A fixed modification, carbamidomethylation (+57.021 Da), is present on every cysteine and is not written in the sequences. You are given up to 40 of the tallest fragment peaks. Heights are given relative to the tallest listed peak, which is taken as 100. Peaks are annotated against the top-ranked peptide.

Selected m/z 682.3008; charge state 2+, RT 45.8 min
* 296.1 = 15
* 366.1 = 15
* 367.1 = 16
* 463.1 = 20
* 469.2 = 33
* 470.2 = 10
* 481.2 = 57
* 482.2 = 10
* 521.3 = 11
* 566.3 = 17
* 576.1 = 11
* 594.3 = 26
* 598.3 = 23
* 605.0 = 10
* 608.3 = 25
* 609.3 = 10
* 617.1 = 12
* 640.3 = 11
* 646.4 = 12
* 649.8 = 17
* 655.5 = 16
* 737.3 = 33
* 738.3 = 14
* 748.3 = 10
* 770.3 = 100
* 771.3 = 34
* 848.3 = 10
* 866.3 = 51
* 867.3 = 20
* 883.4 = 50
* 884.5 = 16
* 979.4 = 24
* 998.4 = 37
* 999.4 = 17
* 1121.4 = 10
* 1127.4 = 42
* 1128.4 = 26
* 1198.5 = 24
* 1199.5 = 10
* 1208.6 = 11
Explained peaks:
366.1 b3
463.1 b4-H2O
469.2 y3
470.2 y3 isotope
481.2 b4
482.2 b4 isotope
576.1 b5-H2O
594.3 b5
598.3 y4
748.3 b7-H2O
770.3 y6
771.3 y6 isotope
883.4 y7
884.5 y7 isotope
998.4 y8
999.4 y8 isotope
1127.4 y9
1128.4 y9 isotope
1198.5 y10
1199.5 y10 isotope
Call: (fo)-HAEDITAEYMR
Chance of being right: 90%
Mass error: -0.3 ppm
Explained intensity: 62%
Protein match: Flagellar attachment zone protein 1 conserved domain-containing protein (TCDM_05004, V5AZQ0)
Taxon: Trypanosoma cruzi

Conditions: The sample derives from Trypanosoma cruzi Dm28c. The sample: strain: Dm28c; genotype: wild type. Protease: trypsin. Data acquired on LTQ Orbitrap XL ETD. The fragment scans are low resolution (about ±0.5 m/z).